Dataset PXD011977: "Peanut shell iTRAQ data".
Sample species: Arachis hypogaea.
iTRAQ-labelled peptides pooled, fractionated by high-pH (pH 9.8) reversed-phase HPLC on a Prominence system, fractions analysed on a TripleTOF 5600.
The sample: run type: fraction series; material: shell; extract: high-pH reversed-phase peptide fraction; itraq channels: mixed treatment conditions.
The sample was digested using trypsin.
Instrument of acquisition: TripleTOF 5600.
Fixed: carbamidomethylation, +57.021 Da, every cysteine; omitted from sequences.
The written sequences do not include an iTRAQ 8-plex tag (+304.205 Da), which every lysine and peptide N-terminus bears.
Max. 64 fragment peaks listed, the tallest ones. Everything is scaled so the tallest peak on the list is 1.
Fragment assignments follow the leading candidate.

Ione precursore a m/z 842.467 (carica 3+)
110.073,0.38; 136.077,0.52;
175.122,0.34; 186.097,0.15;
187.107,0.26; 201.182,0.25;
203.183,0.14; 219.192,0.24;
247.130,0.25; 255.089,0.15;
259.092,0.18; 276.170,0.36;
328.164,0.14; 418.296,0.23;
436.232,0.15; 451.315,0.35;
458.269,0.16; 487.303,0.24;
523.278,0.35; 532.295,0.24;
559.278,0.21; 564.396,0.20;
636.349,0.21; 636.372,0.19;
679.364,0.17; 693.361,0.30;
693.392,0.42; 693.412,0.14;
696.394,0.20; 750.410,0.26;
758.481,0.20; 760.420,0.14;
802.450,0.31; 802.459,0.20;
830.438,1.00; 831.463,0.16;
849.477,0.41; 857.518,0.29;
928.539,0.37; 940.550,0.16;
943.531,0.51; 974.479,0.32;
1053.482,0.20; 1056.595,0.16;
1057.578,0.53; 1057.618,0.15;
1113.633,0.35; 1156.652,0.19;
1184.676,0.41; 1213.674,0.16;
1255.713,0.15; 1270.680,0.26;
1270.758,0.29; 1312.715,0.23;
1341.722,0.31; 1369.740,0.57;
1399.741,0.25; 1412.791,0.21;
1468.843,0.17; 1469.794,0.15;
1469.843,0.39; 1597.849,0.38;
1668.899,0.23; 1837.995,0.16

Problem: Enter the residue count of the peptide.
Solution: It has 23 residues.

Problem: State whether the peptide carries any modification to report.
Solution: Modifications to report: none.

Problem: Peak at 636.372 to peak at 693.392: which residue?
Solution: With a residue mass of 57.021, glycine (G) matches the gap of 57.020.

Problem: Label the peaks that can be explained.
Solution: 175.12 = y(1)+, 487.30 = y(4)+, 857.52 = y(8)+, 928.54 = y(9)+, 1057.62 = y(10)+, 1156.65 = y(11)+, 1213.67 = y(12)+, 1412.79 = y(15)+, 1469.79 = y(16)+, 523.28 = b(2)+, 636.37 = b(3)+, 693.39 = b(4)+, 830.44 = b(5)+, 943.53 = b(6)+, 1113.63 = b(8)+, 1184.68 = b(9)+, 1255.71 = b(10)+, 1312.72 = b(11)+, 1369.74 = b(12)+, 1468.84 = b(13)+, 1597.85 = b(14)+, 1668.90 = b(15)+, 802.45 = a(5)+, 110.07 = imm. H

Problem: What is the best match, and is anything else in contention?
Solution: SMIGHLLGAAGGVEAVATVQAIR 0.99

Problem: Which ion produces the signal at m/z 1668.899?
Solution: You are looking at b(15)+ at m/z 1668.899, which corresponds to the first 15 residues (SMIGHLLGAAGGVEA), charge 1+.